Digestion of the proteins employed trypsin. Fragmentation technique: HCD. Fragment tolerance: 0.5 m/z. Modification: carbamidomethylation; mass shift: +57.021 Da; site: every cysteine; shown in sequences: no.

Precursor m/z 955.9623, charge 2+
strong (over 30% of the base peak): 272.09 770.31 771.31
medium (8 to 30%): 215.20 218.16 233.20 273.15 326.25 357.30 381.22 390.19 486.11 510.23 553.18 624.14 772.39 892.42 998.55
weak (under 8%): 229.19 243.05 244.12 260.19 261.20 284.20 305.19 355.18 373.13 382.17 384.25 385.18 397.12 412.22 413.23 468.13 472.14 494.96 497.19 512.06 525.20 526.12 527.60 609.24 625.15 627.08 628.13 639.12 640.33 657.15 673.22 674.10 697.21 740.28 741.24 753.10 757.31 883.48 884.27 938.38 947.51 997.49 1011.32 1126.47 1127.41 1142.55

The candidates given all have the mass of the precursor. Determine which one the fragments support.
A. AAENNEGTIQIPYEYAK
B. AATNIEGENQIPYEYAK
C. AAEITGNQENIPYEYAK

C, which is AAEITGNQENIPYEYAK. Tally of matched b and y ions: 8 for A, 10 for B and 13 for C.

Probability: 0.99
Ion assignments: 218.16 [y2], 244.12 [a3], 272.09 [b3], 357.30 [a4], 381.22 [y3], 382.17 [y3 isotope], 385.18 [b4], 468.13 [b5-H2O], 486.11 [b5], 510.23 [y4], 525.20 [b6-H2O], 640.33 [b7-NH3], 673.22 [y5], 757.31 [a8], 770.31 [y6], 771.31 [y6 isotope], 883.48 [y7], 997.49 [y8], 1011.32 [b10-NH3], 1126.47 [y9]